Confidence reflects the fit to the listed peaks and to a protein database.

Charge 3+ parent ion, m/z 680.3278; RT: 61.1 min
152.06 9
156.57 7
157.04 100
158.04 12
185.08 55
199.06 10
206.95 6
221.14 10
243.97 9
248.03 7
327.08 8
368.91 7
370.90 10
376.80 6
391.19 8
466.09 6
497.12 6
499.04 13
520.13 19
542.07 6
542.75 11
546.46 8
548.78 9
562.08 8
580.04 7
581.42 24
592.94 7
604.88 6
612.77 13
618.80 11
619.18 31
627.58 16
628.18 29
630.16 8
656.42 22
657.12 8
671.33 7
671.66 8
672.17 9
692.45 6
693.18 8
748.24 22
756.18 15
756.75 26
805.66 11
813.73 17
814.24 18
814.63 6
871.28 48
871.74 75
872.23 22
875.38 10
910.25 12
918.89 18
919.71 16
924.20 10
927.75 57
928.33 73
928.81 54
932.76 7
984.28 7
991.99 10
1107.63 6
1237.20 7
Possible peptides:
* AIIDDQEKSEEERYSAR: firm
Error: +0.6 ppm
Matched intensity: 46%
Bond coverage: 10 of 16
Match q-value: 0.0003
Source protein: Small ribosomal subunit protein uS14 (rpsN, Q0K632)
Location: 29-45
Protein's organism: Cupriavidus necator
Ions assigned: {"391.19": "y6++", "910.25": "y7", "520.13": "y8++", "627.58": "y10++", "692.45": "y11++", "756.75": "y12++", "814.24": "y13++", "871.74": "y14++", "581.42": "y14+++", "928.33": "y15++", "619.18": "y15+++", "185.08": "b2", "656.42": "b6", "932.76": "b16++", "918.89": "y15-H2O++", "157.04": "a2 or y1-H2O"}

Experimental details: Sample source (organism): Cupriavidus necator H16. The sample: strain: H16 (ATCC 17699); material: cell pellet; medium: defined minimal medium DSM 55 modified. The peptides come from proteins digested with trypsin. The instrument was Orbitrap Fusion Lumos. Fragment masses are of low resolution, good to about 0.5 m/z.